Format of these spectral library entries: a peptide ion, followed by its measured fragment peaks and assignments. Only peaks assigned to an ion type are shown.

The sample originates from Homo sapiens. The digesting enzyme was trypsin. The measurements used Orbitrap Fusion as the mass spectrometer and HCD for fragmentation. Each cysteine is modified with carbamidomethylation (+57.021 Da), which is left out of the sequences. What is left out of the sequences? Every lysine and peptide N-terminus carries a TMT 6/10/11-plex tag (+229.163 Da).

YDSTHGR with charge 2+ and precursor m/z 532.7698
110.071; I=33 imm(H)
112.087; I=5 imm(R-NH3)
157.108; I=5 y(1)-H2O
158.093; I=6 y(1)-NH3
175.119; I=43 y(1)
230.170; I=36 tag ion
232.140; I=12 y(2)
352.172; I=8 y(3)-NH3
365.238; I=7 a(1)
369.199; I=12 y(3)
393.234; I=14 b(1)
408.200; I=6 b(5)-H2O²⁺
417.203; I=13 b(5)²⁺
445.713; I=17 b(6)²⁺
470.247; I=5 y(4)
508.261; I=85 b(2)
523.765; I=41 p-H2O²⁺
524.258; I=99 p-NH3²⁺
540.252; I=6 y(5)-NH3
557.279; I=100 y(5)
595.293; I=11 b(3)
655.281; I=4 y(6)-NH3
668.344; I=9 a(4)
672.303; I=21 y(6)
678.331; I=10 b(4)-H2O
696.341; I=44 b(4)
805.405; I=10 a(5)
833.401; I=17 b(5)
890.422; I=23 b(6)
Match probability: 0.99

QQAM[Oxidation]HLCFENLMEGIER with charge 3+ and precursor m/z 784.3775
110.071; I=60 imm(H)
120.081; I=7 imm(F)
175.119; I=28 y(1)
230.170; I=17 tag ion
358.228; I=6 b(1)
421.213; I=57 b(5)²⁺
474.267; I=29 y(4)
477.754; I=19 b(6)²⁺
486.290; I=13 b(2)
557.324; I=36 b(3)
557.771; I=24 b(7)²⁺
603.310; I=15 y(5)
640.362; I=49 b(4)-CH4SO
695.828; I=10 b(9)²⁺
704.361; I=62 b(4)
734.351; I=46 y(6)
752.847; I=18 b(10)²⁺
763.044; I=55 p-CH4SO³⁺
777.424; I=25 b(5)-CH4SO
809.390; I=12 b(11)²⁺
841.419; I=22 b(5)
847.435; I=25 y(7)
890.505; I=8 b(6)-CH4SO
954.501; I=6 b(6)
961.478; I=48 y(8)
1072.506; I=8 y(9)-H2O
1073.500; I=8 y(9)-NH3
1090.521; I=43 y(9)
1237.588; I=66 y(10)
1380.590; I=12 y(11)-NH3
1397.619; I=100 y(11)
1510.702; I=25 y(12)
Match probability: 0.99

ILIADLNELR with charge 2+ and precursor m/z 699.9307
158.092; I=10 y(1)-NH3
175.119; I=40 y(1)
230.170; I=64 tag ion
271.176; I=9 y(2)-NH3
288.203; I=57 y(2)
315.259; I=31 a(1)
343.254; I=56 b(1)
357.177; I=5 internal-LNE
428.343; I=5 a(2)
456.338; I=49 b(2)
514.262; I=5 y(4)-NH3
569.422; I=34 b(3)
640.459; I=17 b(4)
644.373; I=99 y(5)
690.929; I=6 p-H2O²⁺
691.420; I=9 p-NH3²⁺
755.487; I=100 b(5)
759.401; I=8 y(6)
830.437; I=33 y(7)
868.571; I=18 b(6)
943.520; I=38 y(8)
982.613; I=20 b(7)
1056.605; I=85 y(9)
1083.663; I=7 a(8)
1111.654; I=43 b(8)
Match probability: 0.99

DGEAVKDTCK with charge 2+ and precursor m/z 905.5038
230.170; I=69 tag ion
345.196; I=29 b(1)
376.275; I=16 y(1)
503.266; I=5 a(3)
531.261; I=22 b(3)
536.308; I=13 y(2)
555.324; I=9 y(5)²⁺
587.330; I=23 b(7)²⁺
602.298; I=19 b(4)
637.354; I=74 y(3)
640.376; I=21 y(7)²⁺
673.373; I=6 a(5)
701.366; I=18 b(5)
733.408; I=100 y(9)²⁺
752.379; I=22 y(4)
896.499; I=64 p-H2O²⁺
1058.626; I=18 b(6)
1109.639; I=25 y(5)
1173.651; I=70 b(7)
1208.708; I=6 y(6)
1209.716; I=7 y(6) 13C
1274.700; I=6 b(8)
1279.742; I=16 y(7)
1434.733; I=5 b(9)
1465.807; I=30 y(9)
Match probability: 0.99

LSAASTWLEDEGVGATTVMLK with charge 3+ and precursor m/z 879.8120
159.092; I=41 imm(W)
187.071; I=7 internal-EG
227.066; I=5 internal-ED-H2O
230.170; I=21 tag ion
243.134; I=7 internal-LE
245.077; I=18 internal-ED
302.098; I=13 internal-DEG
343.254; I=5 b(1)
356.108; I=5 internal-EDE-H2O
358.161; I=12 internal-LED
374.119; I=6 internal-EDE
376.275; I=73 y(1)
429.214; I=5 internal-WLE
430.286; I=5 b(2)
431.141; I=4 internal-EDEG
487.202; I=6 internal-LEDE
489.360; I=58 y(2)
501.324; I=12 b(3)
572.361; I=27 b(4)
620.400; I=96 y(3)
641.382; I=5 b(5)-H2O
659.393; I=26 b(5)
719.469; I=48 y(4)
742.430; I=39 b(6)-H2O
760.441; I=85 b(6)
820.517; I=42 y(5)
918.525; I=10 a(7)
921.565; I=55 y(6)
928.507; I=23 b(7)-H2O
946.520; I=78 b(7)
992.601; I=23 y(7)
1031.613; I=14 y(8)-H2O
1049.623; I=100 y(8)
1059.604; I=57 b(8)
1148.690; I=8 y(9)
1188.645; I=47 b(9)
1205.712; I=16 y(10)
1303.674; I=24 b(10)
1432.719; I=16 b(11)
1449.781; I=4 y(12)
1489.736; I=26 b(12)
1560.811; I=5 y(13)-H2O
1588.808; I=11 b(13)
Match probability: 0.99